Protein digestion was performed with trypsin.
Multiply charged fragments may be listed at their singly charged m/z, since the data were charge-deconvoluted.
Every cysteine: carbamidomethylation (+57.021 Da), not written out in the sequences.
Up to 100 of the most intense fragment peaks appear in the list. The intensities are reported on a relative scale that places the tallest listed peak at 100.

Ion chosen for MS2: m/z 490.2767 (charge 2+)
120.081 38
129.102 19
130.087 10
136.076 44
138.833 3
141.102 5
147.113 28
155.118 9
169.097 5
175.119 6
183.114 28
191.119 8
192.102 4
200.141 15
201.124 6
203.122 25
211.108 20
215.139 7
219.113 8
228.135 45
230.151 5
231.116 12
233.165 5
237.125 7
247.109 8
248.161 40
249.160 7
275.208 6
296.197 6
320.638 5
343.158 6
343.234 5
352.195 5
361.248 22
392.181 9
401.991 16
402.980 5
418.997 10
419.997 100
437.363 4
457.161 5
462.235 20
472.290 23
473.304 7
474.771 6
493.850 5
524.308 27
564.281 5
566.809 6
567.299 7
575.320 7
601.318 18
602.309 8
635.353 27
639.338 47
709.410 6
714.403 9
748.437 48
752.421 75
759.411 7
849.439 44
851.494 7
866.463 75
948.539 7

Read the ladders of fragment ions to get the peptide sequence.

With a charge of 2+, the precursor at m/z 490.2767 amounts to 978.539 Da as a neutral molecule.

y series, reading in from the C-terminus, initial value water plus a proton (19.018):
y1 147.113: +128.095 = K
y2 248.161: +101.048 = T
y3 361.248: +113.087 = L/I
y4 524.308: +163.060 = Y
y5 639.338: +115.030 = D
y6 752.421: +113.083 = L/I
y7 866.463: +114.042 = N
End of the y ladder to MH+: 113.08 = L/I

The peptide in the match is LNLDYLTK, at 978.539 Da by calculation. The masses do not tell L from I, so that choice is not read from the ladders.

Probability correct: 0.99
What each peak is:
m/z 129.102: y1-H2O
m/z 130.087: y1-NH3
m/z 136.076: Imm-Y
m/z 147.113: y1
m/z 200.141: a2
m/z 211.108: b2-NH3
m/z 215.139: int(LT)
m/z 228.135: b2
m/z 230.151: y2-H2O
m/z 248.161: y2
m/z 343.234: y3-H2O
m/z 361.248: y3
m/z 392.181: int(LDY)
m/z 524.308: y4
m/z 639.338: y5
m/z 752.421: y6
m/z 849.439: y7-NH3
m/z 866.463: y7